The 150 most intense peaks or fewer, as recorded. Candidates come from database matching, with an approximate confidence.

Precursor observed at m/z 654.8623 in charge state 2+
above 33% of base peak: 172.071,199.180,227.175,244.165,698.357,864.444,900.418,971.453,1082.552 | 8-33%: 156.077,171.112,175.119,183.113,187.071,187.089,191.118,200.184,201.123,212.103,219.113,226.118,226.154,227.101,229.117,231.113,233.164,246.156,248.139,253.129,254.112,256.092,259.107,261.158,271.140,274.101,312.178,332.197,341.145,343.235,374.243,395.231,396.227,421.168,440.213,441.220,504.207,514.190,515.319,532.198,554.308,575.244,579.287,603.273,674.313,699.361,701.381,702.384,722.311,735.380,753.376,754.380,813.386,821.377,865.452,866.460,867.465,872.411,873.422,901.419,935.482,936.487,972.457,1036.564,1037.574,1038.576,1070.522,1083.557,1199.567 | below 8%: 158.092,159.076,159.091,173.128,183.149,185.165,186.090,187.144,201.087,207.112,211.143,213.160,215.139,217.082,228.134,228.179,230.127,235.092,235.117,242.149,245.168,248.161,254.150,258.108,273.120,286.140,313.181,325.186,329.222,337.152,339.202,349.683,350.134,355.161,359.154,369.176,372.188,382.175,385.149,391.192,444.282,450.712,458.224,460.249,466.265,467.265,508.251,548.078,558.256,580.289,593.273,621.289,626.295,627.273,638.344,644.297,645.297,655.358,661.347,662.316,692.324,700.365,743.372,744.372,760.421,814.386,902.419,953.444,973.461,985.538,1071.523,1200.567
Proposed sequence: LLFAYGEATVPK (high)
Theoretical neutral mass: 1307.7125 Da | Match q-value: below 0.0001 | Taxon: Ruegeria pomeroyi | Measured neutral mass: 1307.710 Da | Stretches of unproven order: G6-E7, P11-K12
Assignments: 244.165 y2 +PK; 343.235 y3 +V; 444.282 y4 +T; 515.319 y5 +A; 701.381 y7 +GE; 864.444 y8 +Y; 935.482 y9 +A; 1082.552 y10 +F; 227.175 b2 +LL; 374.243 b3 +F; 226.154 y2-18; 199.180 a2; 258.108 int. GEA; 332.197 int. LFA; 350.134 int. YGE; 359.154 int. GEAT; 382.175 int. FAY; 200.184 a2 M+1; 228.179 b2 M+1; 245.168 y2 M+1; 702.384 y7 M+1; 865.452 y8 M+1; 866.460 y8 M+2; 867.465 y8 M+3; 936.487 y9 M+1; 1083.557 y10 M+1
Likely co-fragmented peptide: QFGDTLVEVASDGSIEHR, 3+, precursor 653.98. Ions: 175.119 y1; 312.178 y2; 441.220 y3; 554.308 y4; 662.316 b6; 698.357 y6; 813.386 y7; 900.418 y8; 971.453 y9; 1070.522 y10; 1199.567 y11

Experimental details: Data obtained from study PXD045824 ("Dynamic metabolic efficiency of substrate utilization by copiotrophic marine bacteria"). Species in the dataset: Alteromonas macleodii and Ruegeria pomeroyi DSS-3. Proteolysis: trypsin. Source instrument: Orbitrap Fusion.